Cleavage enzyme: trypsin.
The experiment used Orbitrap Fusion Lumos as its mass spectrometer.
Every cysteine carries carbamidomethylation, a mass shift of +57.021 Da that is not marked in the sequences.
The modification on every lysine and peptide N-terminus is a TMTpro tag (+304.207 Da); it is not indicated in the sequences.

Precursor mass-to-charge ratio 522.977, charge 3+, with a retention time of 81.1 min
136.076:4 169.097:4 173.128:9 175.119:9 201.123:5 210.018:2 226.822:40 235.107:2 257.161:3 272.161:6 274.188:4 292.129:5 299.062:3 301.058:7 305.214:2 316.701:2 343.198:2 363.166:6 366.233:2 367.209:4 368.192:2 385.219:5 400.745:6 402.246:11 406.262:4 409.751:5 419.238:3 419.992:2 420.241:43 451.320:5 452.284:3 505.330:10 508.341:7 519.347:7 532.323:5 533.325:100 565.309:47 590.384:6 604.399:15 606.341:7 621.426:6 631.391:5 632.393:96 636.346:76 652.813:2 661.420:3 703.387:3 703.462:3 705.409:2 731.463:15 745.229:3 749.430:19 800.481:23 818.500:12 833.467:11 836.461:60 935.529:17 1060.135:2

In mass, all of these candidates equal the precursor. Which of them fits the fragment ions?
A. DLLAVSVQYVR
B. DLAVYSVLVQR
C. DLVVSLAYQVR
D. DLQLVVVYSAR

Answer C: DLVVSLAYQVR.

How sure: 0.99
Ions assigned:
136.076: imm(Y)
173.128: internal SL-CO
175.119: y1
201.123: internal SL
235.107: internal AY
257.161: y2-NH3
272.161: internal SLA
274.188: y2
292.129: internal YQ
305.214: intact tag
363.166: internal AYQ
385.219: y3-NH3
402.246: y3
420.241: b1
505.330: a2
533.325: b2
565.309: y4
604.399: a3
632.393: b3
636.346: y5
703.462: a4
731.463: b4
749.430: y6
800.481: b5-H2O
818.500: b5
836.461: y7
935.529: y8